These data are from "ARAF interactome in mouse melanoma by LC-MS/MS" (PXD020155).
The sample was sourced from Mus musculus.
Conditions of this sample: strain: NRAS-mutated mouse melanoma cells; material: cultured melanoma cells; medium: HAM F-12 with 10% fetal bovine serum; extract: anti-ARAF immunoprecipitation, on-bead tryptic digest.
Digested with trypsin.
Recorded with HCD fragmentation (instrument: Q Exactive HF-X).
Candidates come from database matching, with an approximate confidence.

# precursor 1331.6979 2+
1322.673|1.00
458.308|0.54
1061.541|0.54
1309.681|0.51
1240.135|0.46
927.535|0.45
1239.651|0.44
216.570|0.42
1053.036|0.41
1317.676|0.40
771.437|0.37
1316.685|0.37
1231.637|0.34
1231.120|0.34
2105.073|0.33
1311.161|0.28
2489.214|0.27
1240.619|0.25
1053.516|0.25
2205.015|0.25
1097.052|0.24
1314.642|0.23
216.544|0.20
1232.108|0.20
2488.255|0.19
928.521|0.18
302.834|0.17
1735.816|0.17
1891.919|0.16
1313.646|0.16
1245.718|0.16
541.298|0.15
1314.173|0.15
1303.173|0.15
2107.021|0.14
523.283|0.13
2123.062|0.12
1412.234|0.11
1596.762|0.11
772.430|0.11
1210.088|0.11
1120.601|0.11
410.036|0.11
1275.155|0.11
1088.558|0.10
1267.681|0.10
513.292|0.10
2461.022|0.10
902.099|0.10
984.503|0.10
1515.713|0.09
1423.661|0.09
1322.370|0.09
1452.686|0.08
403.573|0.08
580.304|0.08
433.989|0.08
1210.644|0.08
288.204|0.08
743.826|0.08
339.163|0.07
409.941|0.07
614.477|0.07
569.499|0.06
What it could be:
1) LAPTSAPGPASVASSASGPERPSEAVLR - 0.90
Modifications: none
Elemental formula: C113H188N34O40
Monoisotopic mass: 2661.3722 Da
Bonds covered: 12 of 27
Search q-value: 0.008
Protein's organism: Mus musculus
Precursor neutral mass: 2661.381 Da
Matched peaks: p-H2O(2+) 1322.673 | y4 458.308 | y22(2+) 1061.541 | y8 927.535 | y26(2+) 1239.651 | y22-NH3(2+) 1053.036 | y7 771.437 | y26-NH3(2+) 1231.120 | y22-NH3 2105.073 | y23(2+) 1097.052 | b27 2488.255 | b20 1735.816 | b21 1891.919 | b6 541.298 | b6-H2O 523.283 | b13 1120.601 | y27(2+) 1275.155 | y23-NH3(2+) 1088.558 | y20(2+) 984.503 | y11 1210.644 | y2 288.204